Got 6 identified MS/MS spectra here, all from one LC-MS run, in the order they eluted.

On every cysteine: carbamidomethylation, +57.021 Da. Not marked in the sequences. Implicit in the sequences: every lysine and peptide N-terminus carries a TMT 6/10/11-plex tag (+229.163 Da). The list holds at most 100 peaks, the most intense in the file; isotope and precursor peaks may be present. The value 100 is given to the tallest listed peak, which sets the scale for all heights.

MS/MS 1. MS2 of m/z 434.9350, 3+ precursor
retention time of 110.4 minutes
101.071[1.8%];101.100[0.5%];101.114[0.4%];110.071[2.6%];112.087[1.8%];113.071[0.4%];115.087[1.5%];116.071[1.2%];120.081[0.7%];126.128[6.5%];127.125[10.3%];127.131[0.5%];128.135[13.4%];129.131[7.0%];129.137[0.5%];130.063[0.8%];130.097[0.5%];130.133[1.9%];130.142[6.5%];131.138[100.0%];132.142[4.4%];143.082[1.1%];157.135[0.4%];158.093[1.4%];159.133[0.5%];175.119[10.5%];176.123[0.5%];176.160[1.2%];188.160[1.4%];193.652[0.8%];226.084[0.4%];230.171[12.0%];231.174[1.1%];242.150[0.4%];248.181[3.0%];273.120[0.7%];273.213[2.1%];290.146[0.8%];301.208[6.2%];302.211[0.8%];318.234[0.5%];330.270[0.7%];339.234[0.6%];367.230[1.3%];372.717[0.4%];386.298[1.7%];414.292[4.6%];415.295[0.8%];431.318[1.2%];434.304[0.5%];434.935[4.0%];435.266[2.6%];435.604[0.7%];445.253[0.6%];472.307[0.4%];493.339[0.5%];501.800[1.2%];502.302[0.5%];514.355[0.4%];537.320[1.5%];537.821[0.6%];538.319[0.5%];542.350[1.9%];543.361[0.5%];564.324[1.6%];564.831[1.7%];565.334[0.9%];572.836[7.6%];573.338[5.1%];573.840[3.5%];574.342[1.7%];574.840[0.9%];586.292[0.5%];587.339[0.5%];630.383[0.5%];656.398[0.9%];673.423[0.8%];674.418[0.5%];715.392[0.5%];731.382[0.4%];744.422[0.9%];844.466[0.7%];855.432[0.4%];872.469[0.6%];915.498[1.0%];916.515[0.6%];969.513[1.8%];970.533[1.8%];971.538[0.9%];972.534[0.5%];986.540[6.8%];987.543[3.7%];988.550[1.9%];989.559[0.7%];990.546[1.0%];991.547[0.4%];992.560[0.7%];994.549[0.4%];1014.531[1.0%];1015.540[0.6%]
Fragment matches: Imm-Q (101.07) | Imm-R-NH3 (112.09) | reporter ion (126.13) | reporter ion (127.13) | reporter ion (127.13) | reporter ion (128.14) | reporter ion (129.13) | reporter ion (129.14) | reporter ion (130.13) | reporter ion (130.14) | reporter ion (131.14) | reporter ion isotope (132.14) | y1-NH3 (158.09) | y1 (175.12) | y1 isotope (176.12) | tag ion (230.17) | tag ion isotope (231.17) | y2-NH3 (273.12) | a1 (273.21) | y2 (290.15) | b1 (301.21) | b1 isotope (302.21) | y4-NH3^2 (372.72) | a2 (386.30) | b2 (414.29) | b2 isotope (415.30) | precursor^3 (434.94) | precursor^3 isotope (435.27) | precursor^3 2nd isotope (435.60) | y5^2 (445.25) | y6^2 (501.80) | y6^2 isotope (502.30) | a3 (514.36) | b3 (542.35) | internal-NKD (587.34) | y3-NH3 (630.38) | b4 (656.40) | internal-QNKD (715.39) | y4-NH3 (744.42)
First choice: AIQNKDR
Confidence in the match: secure, 99%
Alternative assignments: nothing close
PTMs: only the fixed ones; Calculated monoisotopic mass: 1301.7821 Da; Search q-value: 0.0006; Order taken from the database: none

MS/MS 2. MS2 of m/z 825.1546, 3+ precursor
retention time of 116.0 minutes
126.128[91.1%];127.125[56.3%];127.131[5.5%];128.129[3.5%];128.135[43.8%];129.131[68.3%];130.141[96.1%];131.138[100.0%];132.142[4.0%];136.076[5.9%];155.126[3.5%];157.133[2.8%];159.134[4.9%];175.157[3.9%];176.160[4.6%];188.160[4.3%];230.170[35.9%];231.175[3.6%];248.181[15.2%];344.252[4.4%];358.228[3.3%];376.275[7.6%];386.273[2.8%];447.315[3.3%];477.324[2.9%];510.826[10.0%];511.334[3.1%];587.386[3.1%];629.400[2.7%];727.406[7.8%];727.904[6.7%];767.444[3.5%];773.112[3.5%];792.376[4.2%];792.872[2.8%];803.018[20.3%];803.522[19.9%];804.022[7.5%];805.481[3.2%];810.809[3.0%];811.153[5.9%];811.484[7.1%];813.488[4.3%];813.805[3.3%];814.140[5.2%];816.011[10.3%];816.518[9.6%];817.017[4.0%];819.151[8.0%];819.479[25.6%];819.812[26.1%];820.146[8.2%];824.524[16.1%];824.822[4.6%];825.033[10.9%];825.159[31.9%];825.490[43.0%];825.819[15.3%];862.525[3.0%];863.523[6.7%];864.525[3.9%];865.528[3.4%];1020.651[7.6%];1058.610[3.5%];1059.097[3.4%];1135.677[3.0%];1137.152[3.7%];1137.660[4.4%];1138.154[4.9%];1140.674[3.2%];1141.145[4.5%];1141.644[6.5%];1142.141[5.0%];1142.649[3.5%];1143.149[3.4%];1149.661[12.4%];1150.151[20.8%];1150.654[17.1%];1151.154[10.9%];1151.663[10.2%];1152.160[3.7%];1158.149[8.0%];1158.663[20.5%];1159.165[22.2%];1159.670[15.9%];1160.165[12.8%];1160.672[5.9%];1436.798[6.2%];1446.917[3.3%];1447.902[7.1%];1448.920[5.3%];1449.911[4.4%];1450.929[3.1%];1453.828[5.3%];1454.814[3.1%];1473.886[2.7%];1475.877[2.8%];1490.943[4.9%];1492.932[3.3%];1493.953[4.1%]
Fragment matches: reporter ion (126.13) | reporter ion (127.13) | reporter ion (127.13) | reporter ion (128.13) | reporter ion (128.14) | reporter ion (129.13) | reporter ion (130.14) | reporter ion (131.14) | reporter ion isotope (132.14) | tag ion (230.17) | tag ion isotope (231.18) | y1 (376.28) | b1 (386.27) | y2 (477.32) | y5^2 (510.83) | b3 (629.40) | b11^2 (727.41) | b11^2 isotope (727.90) | precursor-H2O^3 (819.15) | precursor-NH3^3 (819.48) | precursor-NH3^3 isotope (819.81) | precursor-NH3^3 2nd isotope (820.15) | precursor^3 (825.16) | precursor^3 isotope (825.49) | precursor^3 2nd isotope (825.82) | y5 (1020.65) | y6 (1135.68) | b11-NH3 (1436.80) | b11 (1453.83)
First choice: RSRPLNAVSQDGKETK
Confidence in the match: probable, 90%
Alternative assignments: nothing close
PTMs: only the fixed ones; Calculated monoisotopic mass: 2472.4381 Da; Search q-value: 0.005; Order taken from the database: S2-R3, P4-Q10, G12-E14

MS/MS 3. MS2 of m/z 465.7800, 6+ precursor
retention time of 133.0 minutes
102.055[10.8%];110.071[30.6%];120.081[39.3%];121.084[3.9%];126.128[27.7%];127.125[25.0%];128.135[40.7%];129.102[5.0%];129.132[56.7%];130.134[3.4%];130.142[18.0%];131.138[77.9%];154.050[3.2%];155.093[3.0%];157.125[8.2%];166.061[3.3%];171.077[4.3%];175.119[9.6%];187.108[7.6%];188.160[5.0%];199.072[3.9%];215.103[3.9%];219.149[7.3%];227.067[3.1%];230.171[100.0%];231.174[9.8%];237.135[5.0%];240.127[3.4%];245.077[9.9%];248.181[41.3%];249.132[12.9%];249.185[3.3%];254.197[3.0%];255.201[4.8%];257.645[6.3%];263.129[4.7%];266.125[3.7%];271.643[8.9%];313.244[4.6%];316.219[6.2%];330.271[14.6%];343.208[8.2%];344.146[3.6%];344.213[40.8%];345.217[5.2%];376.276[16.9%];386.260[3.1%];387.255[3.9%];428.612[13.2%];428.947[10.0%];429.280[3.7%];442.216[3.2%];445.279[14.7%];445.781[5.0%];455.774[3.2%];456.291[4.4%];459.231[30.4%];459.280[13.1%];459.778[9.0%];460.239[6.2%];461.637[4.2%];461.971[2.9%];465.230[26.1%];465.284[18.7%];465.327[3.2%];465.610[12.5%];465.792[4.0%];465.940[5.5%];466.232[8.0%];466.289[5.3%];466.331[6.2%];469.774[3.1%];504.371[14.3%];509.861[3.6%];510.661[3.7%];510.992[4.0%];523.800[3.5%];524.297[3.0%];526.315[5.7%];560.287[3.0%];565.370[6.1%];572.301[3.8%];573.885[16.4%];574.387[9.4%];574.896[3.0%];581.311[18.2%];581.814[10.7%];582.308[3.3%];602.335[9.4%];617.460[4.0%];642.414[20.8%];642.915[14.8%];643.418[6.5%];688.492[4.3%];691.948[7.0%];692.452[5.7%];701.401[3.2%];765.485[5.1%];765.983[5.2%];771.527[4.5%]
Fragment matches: Imm-E (102.06) | Imm-H (110.07) | Imm-F (120.08) | Imm-F isotope (121.08) | reporter ion (126.13) | reporter ion (127.13) | reporter ion (128.14) | reporter ion (129.13) | reporter ion (130.13) | reporter ion (130.14) | reporter ion (131.14) | tag ion (230.17) | tag ion isotope (231.17) | a1 (316.22) | internal-EDV (344.15) | b1 (344.21) | b1 isotope (345.22) | y1 (376.28) | y7^3 (428.61) | y7^3 isotope (428.95) | y7^3 2nd isotope (429.28) | b2-NH3 (442.22) | b4^2 (459.28) | b4^2 isotope (459.78) | y8^3 (461.64) | y8^3 isotope (461.97) | y5^2 (509.86) | y9^3 (510.66) | y9^3 isotope (510.99) | b5^2 (523.80) | b5^2 isotope (524.30) | b3 (560.29) | y6-NH3^2 (565.37) | b6-H2O^2 (572.30) | y6^2 (573.89) | y6^2 isotope (574.39) | b6^2 (581.31) | b6^2 isotope (581.81) | internal-KED (602.34) | y7^2 (642.41) | y7^2 isotope (642.92) | y7^2 2nd isotope (643.42) | y8^2 (691.95) | y8^2 isotope (692.45) | internal-KEDV (701.40) | y9^2 (765.49) | y9^2 isotope (765.98)
First choice: NDTKEDVFVHQTAIKK
Confidence in the match: secure, 99%
Alternative assignments: nothing close
PTMs: only the fixed ones; Calculated monoisotopic mass: 2788.6259 Da; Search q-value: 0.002; Order taken from the database: D2-T3, T12-K15

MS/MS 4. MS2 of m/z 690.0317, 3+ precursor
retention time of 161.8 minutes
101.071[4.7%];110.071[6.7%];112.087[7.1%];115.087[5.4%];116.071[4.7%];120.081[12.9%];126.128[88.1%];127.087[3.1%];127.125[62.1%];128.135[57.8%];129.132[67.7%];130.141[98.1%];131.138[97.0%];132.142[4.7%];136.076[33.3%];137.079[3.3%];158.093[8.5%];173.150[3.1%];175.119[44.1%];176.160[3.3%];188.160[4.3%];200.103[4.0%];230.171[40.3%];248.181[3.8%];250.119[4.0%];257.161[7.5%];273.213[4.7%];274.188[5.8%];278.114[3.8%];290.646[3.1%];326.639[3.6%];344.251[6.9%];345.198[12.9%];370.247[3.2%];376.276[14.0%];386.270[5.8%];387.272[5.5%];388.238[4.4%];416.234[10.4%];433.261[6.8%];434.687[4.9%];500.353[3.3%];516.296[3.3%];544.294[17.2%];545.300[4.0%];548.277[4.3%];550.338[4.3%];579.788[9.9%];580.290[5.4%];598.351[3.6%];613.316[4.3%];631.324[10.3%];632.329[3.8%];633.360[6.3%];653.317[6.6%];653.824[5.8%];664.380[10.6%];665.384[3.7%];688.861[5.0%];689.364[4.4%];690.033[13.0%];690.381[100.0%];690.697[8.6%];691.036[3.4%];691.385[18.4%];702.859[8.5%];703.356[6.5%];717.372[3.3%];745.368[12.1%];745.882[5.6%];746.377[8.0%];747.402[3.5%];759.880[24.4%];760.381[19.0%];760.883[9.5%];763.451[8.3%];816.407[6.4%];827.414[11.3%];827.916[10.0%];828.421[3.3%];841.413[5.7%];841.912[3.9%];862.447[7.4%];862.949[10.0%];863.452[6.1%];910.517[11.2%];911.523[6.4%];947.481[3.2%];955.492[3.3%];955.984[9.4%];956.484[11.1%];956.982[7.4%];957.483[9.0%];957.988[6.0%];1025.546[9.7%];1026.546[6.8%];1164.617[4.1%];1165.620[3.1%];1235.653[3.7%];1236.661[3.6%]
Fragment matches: Imm-Q (101.07) | Imm-R-NH3 (112.09) | Imm-F (120.08) | reporter ion (126.13) | reporter ion (127.13) | reporter ion (128.14) | reporter ion (129.13) | reporter ion (130.14) | reporter ion (131.14) | reporter ion isotope (132.14) | Imm-Y (136.08) | Imm-Y isotope (137.08) | y1-NH3 (158.09) | y1 (175.12) | internal-AQ (200.10) | tag ion (230.17) | internal-NY-CO (250.12) | y2-NH3 (257.16) | y2 (274.19) | internal-NY (278.11) | b1 (345.20) | y3-NH3 (370.25) | a2 (388.24) | b2 (416.23) | a3 (516.30) | b3 (544.29) | b3 isotope (545.30) | y4 (550.34) | b9^2 (579.79) | b9^2 isotope (580.29) | b4-H2O (613.32) | b4 (631.32) | b4 isotope (632.33) | b10^2 (653.32) | b10^2 isotope (653.82) | y5 (664.38) | y5 isotope (665.38) | precursor^3 (690.03) | b11^2 (702.86) | b11^2 isotope (703.36) | a5 (717.37) | b5 (745.37) | b5 isotope (746.38) | b12^2 (759.88) | b12^2 isotope (760.38) | b12^2 2nd isotope (760.88) | y6 (763.45) | b6 (816.41) | b13^2 (841.41) | b13^2 isotope (841.91) | y15^2 (862.45) | y15^2 isotope (862.95) | y15^2 2nd isotope (863.45) | y7 (910.52) | y7 isotope (911.52) | b15^2 (947.48) | y8 (1025.55) | y8 isotope (1026.55) | y9-NH3 (1164.62) | y9-NH3 isotope (1165.62) | y10-NH3 (1235.65) | y10-NH3 isotope (1236.66)
First choice: DAQSNAARDFVNYLVR
Confidence in the match: secure, 99%
Alternative assignments: nothing close
PTMs: only the fixed ones; Calculated monoisotopic mass: 2067.0700 Da; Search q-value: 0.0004; Order taken from the database: A7-R8

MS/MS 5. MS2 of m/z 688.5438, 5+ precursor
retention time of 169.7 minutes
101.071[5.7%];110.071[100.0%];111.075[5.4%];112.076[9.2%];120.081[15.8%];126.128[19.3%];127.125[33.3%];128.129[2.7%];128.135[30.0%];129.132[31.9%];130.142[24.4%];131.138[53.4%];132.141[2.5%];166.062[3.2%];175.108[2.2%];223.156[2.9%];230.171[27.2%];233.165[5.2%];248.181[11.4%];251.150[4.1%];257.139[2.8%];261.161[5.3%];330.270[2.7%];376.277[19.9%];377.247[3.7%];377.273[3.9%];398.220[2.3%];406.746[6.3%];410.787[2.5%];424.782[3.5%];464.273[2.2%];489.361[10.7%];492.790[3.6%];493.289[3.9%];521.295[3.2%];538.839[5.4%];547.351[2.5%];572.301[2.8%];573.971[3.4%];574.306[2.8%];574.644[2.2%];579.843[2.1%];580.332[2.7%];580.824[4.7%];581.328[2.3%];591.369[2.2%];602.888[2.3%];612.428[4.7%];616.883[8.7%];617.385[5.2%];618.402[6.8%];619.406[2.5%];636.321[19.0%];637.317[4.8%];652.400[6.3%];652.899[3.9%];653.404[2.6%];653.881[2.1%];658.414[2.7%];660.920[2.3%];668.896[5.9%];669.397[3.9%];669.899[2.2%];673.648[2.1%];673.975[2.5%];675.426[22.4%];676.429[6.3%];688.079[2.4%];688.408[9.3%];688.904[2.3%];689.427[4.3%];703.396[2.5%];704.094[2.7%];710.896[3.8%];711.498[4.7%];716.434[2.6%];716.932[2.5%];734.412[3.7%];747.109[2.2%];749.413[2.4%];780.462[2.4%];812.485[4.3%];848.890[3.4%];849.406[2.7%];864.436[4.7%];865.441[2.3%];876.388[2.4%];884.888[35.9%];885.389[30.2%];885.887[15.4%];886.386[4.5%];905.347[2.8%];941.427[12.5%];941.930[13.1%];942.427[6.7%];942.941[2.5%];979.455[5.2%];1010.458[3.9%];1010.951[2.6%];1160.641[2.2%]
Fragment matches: Imm-Q (101.07) | Imm-H (110.07) | Imm-H isotope (111.08) | Imm-F (120.08) | reporter ion (126.13) | reporter ion (127.13) | reporter ion (128.13) | reporter ion (128.14) | reporter ion (129.13) | reporter ion (130.14) | reporter ion (131.14) | reporter ion isotope (132.14) | internal-LH-CO (223.16) | tag ion (230.17) | internal-FL-CO (233.17) | internal-LH (251.15) | internal-FL (261.16) | y1 (376.28) | b1 (377.25) | internal-LHF (398.22) | y5^2 (406.75) | b2 (464.27) | y2 (489.36) | a3 (493.29) | b3 (521.30) | y8-NH3^2 (572.30) | y8^2 (580.82) | y8^2 isotope (581.33) | y3 (618.40) | y3 isotope (619.41) | b4 (636.32) | b15^3 (673.65) | y4 (675.43) | y4 isotope (676.43) | y10^2 (710.90) | b5 (749.41) | y5 (812.49) | b6 (864.44) | b6 isotope (865.44) | b13-NH3^2 (876.39) | b13^2 (884.89) | b13^2 isotope (885.39) | b13^2 2nd isotope (885.89) | b13^2 3rd isotope (886.39) | b14^2 (941.43) | b14^2 isotope (941.93) | b14^2 2nd isotope (942.43) | b7 (979.46) | y8 (1160.64)
First choice: FSGDLDDQTCREDLHFLFSNHGEIK
Confidence in the match: secure, 99%
Alternative assignments: nothing close
PTMs: only the fixed ones; Calculated monoisotopic mass: 3437.6716 Da; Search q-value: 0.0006; Order taken from the database: Q8-D13, F16-L17, F18-N20

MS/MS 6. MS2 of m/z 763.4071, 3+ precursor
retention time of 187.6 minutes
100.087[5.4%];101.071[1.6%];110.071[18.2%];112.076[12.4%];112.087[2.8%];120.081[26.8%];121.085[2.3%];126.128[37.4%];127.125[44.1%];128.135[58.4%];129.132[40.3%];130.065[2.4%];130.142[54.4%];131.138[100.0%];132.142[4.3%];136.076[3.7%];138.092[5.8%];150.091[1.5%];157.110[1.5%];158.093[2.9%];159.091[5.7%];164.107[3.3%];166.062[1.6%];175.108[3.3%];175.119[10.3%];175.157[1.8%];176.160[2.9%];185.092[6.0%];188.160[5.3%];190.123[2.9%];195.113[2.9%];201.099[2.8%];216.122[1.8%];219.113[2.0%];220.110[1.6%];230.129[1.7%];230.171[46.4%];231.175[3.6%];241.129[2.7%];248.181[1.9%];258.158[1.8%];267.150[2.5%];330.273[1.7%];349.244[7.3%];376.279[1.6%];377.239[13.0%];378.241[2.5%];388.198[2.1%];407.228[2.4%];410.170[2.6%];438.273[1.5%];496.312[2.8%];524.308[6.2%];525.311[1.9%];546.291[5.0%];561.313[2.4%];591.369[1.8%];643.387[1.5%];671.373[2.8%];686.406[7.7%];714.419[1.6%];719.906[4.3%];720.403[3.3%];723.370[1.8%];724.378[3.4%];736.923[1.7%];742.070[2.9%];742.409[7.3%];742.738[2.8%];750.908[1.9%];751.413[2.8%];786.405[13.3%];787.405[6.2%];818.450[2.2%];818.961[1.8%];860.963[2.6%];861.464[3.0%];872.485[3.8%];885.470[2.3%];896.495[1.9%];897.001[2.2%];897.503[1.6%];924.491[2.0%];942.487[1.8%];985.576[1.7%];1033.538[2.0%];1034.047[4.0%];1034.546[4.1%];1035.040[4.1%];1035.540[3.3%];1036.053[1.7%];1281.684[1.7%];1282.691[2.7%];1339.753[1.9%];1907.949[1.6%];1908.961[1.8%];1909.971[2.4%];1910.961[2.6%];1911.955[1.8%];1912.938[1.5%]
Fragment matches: Imm-R-NH3 (112.09) | Imm-F (120.08) | Imm-F isotope (121.09) | reporter ion (126.13) | reporter ion (127.13) | reporter ion (128.14) | reporter ion (129.13) | reporter ion (130.14) | reporter ion (131.14) | reporter ion isotope (132.14) | Imm-Y (136.08) | y1-H2O (157.11) | y1-NH3 (158.09) | y1 (175.12) | tag ion (230.17) | tag ion isotope (231.18) | y2-CH4SO (258.16) | a1 (349.24) | b1 (377.24) | b1 isotope (378.24) | internal-FFD (410.17) | a2 (496.31) | b2 (524.31) | b2 isotope (525.31) | y5-CH4SO (561.31) | a3 (643.39) | b3 (671.37) | y6-CH4SO (724.38) | precursor-CH4SO^3 (742.07) | b9-NH3^2 (742.41) | b9^2 (750.91) | b9^2 isotope (751.41) | b4 (786.41) | b4 isotope (787.41) | b11^2 (860.96) | b11^2 isotope (861.46) | b5 (885.47) | b6-H2O (924.49) | b6 (942.49)
First choice: FFFDVGSNKYGVFM[Oxidation]R
Confidence in the match: secure, 99%
Alternative assignments: nothing close
PTMs: oxidation on M14; Calculated monoisotopic mass: 2287.1865 Da; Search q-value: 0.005; Order taken from the database: S7-K9, Y10-G11, V12-M14

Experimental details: Taxonomy: Mus musculus. 4xS1m aptamer RNA affinity pulldown from cryomilled lysates, RNase A elution, reduction/alkylation, trypsin digestion, C18 desalting, TMT 6plex labelling; nano-UPLC C18 180 min gradient, Orbitrap Elite data-dependent top-15 HCD. Conditions of this sample: strain: C3H/10T1/2; material: cell lysate; extract: 4xS1m aptamer RNA pulldown, RNase A eluate. The proteins had been digested by trypsin. Instrument = LTQ Orbitrap Elite; fragmentation = HCD.